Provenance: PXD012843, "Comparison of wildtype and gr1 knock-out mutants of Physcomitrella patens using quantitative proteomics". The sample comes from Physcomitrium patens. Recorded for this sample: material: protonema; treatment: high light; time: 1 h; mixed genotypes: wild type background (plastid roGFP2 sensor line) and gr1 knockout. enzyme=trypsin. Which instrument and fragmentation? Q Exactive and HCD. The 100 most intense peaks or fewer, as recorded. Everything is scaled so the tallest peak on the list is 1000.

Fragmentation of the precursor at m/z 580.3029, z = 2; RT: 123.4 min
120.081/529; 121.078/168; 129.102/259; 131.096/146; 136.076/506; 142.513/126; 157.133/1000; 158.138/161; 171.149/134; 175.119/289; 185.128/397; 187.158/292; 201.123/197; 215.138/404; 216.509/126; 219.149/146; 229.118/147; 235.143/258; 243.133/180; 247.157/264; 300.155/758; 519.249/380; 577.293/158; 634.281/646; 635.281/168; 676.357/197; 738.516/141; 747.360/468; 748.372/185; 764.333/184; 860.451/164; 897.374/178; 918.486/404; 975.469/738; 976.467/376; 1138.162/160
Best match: AIDLIDEAGSR
Posterior probability: 0.75
Other possibilities: AIDLLDEAGSR [0.20]
Ions assigned, assuming the first: 175.119 is y1; 519.249 is y5; 634.281 is y6; 747.360 is y7; 860.451 is y8; 975.469 is y9; 185.128 is b2; 300.155 is b3; 157.133 is a2; 201.123 is internal ID-CO; 229.118 is internal ID; 158.138 is a2 13C; 635.281 is y6 13C; 976.467 is y9 13C